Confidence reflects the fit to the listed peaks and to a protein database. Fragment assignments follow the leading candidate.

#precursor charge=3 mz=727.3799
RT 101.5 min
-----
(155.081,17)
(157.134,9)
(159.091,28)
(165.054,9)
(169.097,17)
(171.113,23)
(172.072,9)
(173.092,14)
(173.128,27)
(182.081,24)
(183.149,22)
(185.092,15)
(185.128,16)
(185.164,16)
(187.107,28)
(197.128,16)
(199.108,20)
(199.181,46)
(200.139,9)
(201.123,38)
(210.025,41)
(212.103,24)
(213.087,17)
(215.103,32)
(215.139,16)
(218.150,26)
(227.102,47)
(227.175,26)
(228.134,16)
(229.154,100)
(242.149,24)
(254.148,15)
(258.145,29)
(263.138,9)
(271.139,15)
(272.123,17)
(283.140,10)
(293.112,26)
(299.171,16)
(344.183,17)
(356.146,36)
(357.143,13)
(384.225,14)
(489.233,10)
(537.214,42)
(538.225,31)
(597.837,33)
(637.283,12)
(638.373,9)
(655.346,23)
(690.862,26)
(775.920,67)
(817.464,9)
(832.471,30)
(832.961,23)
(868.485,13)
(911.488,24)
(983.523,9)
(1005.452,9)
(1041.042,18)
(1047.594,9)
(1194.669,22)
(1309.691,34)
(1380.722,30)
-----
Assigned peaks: 218.150 -> y2 +AK, 1047.594 -> y9, 1194.669 -> y10 +F, 597.837 -> y10(2+), 1309.691 -> y11 +N(deam), 655.346 -> y11(2+), 1380.722 -> y12 +A, 690.862 -> y12(2+), 775.920 -> y14(2+) +GL, 832.471 -> y15(2+) +L, 911.488 -> y17(2+) +SA, 983.523 -> y19(2+) +GS, 1041.042 -> y20(2+) +D, 215.103 -> b2 +VD, 272.123 -> b3 +G, 200.139 -> y2-18, 201.123 -> y2-17, 187.107 -> a2, 242.149 -> internal-ALG, 299.171 -> internal-NAI
Candidates:
1. VDGSSALGLAN(deam)FNAIRDFIAK [99%]
Precursor mass error: -4.3 ppm; Backbone bonds with an ion: 11 of 20; Species: Homo sapiens; Residues the ladder does not order: S5-A6, G8-L9, N13-I19, A20-K21

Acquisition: The material is from Homo sapiens. Sample details: material: lung tissue; clinical group: adjacent non-malignant lung tissue; method: nanoLC-MS/MS, Q Exactive Plus, data-dependent, label-free. Note that fragmentation was by HCD.